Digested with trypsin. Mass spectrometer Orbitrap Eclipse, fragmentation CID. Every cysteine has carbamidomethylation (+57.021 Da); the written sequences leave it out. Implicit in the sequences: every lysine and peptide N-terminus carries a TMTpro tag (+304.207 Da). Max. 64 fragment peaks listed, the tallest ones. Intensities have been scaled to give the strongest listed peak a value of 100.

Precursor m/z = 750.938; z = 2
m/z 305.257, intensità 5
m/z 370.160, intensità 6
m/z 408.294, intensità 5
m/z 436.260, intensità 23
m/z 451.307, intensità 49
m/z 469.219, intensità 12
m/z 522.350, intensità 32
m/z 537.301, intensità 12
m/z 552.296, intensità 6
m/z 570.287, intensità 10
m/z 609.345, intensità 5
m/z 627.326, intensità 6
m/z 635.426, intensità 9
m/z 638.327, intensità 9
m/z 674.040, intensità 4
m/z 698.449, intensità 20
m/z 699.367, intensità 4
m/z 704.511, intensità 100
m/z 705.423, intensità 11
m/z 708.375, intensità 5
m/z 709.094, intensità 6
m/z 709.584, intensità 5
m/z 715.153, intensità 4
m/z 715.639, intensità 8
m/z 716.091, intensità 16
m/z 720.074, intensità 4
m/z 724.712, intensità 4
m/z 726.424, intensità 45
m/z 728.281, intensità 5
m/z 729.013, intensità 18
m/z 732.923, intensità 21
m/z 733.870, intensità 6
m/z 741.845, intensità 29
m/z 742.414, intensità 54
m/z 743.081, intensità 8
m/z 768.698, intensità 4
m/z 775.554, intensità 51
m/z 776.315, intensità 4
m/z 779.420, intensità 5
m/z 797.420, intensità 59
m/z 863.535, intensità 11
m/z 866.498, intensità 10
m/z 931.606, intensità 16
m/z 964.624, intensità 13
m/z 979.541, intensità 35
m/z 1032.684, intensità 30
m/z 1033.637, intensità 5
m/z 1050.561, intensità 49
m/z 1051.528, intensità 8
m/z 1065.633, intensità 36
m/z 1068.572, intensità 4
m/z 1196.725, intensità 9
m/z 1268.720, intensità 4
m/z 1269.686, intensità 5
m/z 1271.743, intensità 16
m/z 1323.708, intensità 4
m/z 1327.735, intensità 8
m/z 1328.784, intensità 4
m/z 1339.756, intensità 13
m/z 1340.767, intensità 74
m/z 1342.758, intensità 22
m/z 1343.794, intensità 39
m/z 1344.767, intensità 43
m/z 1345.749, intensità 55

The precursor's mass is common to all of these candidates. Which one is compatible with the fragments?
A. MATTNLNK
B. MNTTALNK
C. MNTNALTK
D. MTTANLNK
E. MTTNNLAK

Select E (MTTNNLAK).

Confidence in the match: firm, 99%
Peak labels: {"y1": 451.307, "y2": 522.350, "y3": 635.426, "y5": 863.535, "y7": 1065.633, "b1": 436.260, "b2": 537.301, "b3": 638.327, "b6": 979.541, "b7": 1050.561, "parent-NH3 2+": 742.414}